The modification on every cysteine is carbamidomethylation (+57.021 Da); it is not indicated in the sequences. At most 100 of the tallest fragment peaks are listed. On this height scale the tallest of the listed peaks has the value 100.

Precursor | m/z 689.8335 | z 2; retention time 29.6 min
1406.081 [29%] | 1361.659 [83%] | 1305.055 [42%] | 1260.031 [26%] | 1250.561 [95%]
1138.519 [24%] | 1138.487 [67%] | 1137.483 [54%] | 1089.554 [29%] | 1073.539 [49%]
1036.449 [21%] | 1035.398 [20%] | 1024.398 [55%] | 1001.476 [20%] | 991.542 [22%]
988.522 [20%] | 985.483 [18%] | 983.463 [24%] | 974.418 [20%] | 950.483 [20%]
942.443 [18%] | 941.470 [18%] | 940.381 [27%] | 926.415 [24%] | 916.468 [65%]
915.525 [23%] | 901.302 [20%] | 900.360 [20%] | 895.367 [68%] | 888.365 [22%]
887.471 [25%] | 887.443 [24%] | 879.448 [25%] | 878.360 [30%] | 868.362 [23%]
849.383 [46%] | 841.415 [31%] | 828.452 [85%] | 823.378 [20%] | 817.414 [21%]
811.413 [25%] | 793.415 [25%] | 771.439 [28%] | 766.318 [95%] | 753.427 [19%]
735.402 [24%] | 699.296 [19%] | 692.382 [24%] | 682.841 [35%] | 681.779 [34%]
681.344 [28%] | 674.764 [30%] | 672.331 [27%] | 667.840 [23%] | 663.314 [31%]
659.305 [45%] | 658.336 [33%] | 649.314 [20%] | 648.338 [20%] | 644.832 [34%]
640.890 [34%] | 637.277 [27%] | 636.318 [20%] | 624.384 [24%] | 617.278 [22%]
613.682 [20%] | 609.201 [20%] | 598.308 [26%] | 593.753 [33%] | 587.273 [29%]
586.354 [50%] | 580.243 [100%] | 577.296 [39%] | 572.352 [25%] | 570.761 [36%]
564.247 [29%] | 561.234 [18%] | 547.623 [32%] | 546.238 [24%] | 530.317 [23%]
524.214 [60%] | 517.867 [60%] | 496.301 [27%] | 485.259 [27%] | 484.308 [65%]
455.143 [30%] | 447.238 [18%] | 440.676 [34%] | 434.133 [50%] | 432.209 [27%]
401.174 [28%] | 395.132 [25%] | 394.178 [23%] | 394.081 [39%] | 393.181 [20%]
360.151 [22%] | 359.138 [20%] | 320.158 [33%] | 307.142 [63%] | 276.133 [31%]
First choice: KILEEWGESCK (prob. 0.99)
Residues whose order the peaks leave open: G7-E8, C10-K11
Peak annotations: y2 (307.142) | y3 (394.178) | y5 (580.243) | y6 (766.318) | y7 (895.367) | y8 (1024.398) | y9 (1137.483) | y10 (1250.561) | b4 (484.308) | b8 (985.483) | y10-NH3^2+ (617.278) | y9 isotope (1138.487)

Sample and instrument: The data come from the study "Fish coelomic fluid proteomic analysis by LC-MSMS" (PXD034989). Protease: trypsin. Analysis was carried out on timsTOF Pro.